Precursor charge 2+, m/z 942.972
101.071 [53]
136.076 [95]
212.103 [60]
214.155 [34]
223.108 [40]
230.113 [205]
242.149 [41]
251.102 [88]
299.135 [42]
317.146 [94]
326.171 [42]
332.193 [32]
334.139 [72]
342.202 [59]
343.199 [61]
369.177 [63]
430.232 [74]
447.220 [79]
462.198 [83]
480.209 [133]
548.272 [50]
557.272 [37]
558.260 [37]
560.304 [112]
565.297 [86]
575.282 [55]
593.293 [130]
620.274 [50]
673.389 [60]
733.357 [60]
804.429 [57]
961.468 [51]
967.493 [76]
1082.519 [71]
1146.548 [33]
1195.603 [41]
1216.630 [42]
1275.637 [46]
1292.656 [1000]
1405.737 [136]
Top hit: YSTQLPLDYMILDNAK
Reliability: 50%
Alternatives: YSTQLPLDYMLLDNAK 50%
These differ only by I and L, which have the same mass.
Interpreted peaks under the best match: 101.071 immonium Q; 136.076 immonium Y; 212.103 int TQ-H2O; 214.155 int QL-CO; 223.108 a2; 230.113 int TQ; 242.149 int QL; 251.102 b2; 299.135 int STQ-H2O; 317.146 int STQ; 326.171 int PLD; 332.193 y3; 334.139 b3-H2O; 342.202 int ILD; 343.199 int TQL; 430.232 int STQL; 447.220 y4; 462.198 b4-H2O; 480.209 b4; 560.304 y5; 565.297 a5; 575.282 b5-H2O; 593.293 b5; 620.274 int PLDYM; 673.389 y6; 733.357 int PLDYMI; 804.429 y7; 967.493 y8; 1082.519 y9; 1195.603 y10; 1275.637 y11-NH3; 1292.656 y11; 1405.737 y12

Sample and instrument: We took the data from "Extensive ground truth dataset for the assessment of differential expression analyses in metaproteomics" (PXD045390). Peptides were produced with trypsin as the protease. Precursors were fragmented using HCD; instrument: Orbitrap Exploris 480.